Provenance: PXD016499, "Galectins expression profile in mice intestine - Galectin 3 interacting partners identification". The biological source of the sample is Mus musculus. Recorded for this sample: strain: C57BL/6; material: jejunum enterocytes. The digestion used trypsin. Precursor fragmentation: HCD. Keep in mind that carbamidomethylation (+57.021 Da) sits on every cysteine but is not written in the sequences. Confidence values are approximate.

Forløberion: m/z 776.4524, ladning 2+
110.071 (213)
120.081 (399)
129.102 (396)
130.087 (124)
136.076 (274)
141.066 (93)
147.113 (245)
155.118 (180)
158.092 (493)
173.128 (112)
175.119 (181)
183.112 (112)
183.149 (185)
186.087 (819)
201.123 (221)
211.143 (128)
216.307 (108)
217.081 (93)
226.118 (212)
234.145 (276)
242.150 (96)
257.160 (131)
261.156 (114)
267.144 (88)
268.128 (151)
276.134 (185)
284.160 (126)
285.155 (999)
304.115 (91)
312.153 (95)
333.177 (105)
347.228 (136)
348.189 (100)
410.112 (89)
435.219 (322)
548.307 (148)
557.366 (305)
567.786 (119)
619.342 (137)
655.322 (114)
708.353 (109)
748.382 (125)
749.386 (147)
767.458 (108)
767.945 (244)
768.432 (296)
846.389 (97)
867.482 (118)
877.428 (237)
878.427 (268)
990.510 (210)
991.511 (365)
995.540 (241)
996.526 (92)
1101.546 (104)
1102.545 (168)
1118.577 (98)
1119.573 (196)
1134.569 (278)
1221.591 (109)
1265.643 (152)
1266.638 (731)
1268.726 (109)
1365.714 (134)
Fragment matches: y1 = 147.113, y2 = 234.145, y3 = 347.228, y5 = 557.366, b1 = 155.118, b2 = 284.160, b5 = 655.322, b7 = 867.482, b8 = 995.540, y1-H2O = 129.102, y1-NH3 = 130.087, precursor-NH3^2 = 767.945
Call: [+26.0157]-KELEEIVQPIISK, about even, 45%